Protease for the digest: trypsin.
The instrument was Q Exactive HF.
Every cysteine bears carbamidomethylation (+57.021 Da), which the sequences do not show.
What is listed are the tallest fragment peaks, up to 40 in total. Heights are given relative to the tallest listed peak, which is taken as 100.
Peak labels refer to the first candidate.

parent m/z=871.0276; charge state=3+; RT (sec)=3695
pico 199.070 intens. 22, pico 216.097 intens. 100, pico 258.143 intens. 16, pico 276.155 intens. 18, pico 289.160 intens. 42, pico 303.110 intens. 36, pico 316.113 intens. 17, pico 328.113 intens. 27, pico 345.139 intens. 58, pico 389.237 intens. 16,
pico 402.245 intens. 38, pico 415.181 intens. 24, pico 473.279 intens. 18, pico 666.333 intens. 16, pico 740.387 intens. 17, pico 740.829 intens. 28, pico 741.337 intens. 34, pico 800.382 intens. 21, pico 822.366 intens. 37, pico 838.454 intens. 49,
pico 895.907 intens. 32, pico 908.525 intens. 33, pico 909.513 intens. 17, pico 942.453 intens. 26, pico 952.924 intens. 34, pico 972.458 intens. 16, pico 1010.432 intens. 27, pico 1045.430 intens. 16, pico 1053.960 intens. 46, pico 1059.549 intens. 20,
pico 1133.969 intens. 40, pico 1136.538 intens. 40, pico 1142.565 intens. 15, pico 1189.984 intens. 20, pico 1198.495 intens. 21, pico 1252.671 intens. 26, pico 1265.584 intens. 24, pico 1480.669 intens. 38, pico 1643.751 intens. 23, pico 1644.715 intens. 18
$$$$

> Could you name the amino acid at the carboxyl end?
Lysine (K)

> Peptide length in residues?
21 residues.

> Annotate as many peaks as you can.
{"276.155": "y2 +EK", "389.237": "y3 +L", "666.333": "y5 +NY", "942.453": "y7 +FE", "1136.538": "y9 +GH", "1265.584": "y10 +E", "1480.669": "y12 +SQ", "740.829": "y12++", "1643.751": "y13 +Y", "822.366": "y13++", "895.907": "y14++ +F", "952.924": "y15++ +N", "1010.432": "y16++ +D", "1053.960": "y17++ +S", "1133.969": "y18++ +C", "1198.495": "y19++ +E", "216.097": "b2 +TN", "345.139": "b3 +E", "258.143": "y2-H2O", "1045.430": "y17-NH3++", "1189.984": "y19-NH3++", "199.070": "b2-NH3", "328.113": "b3-NH3", "741.337": "y12++ M+1"}

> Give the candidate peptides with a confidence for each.
TNECSDNFYSQEGHFENYLEK - 99%

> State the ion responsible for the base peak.
The peak at m/z 216.097 belongs to b2, i.e. the first 2 residues (TN), charge 1+.

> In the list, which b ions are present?
b2 and b3.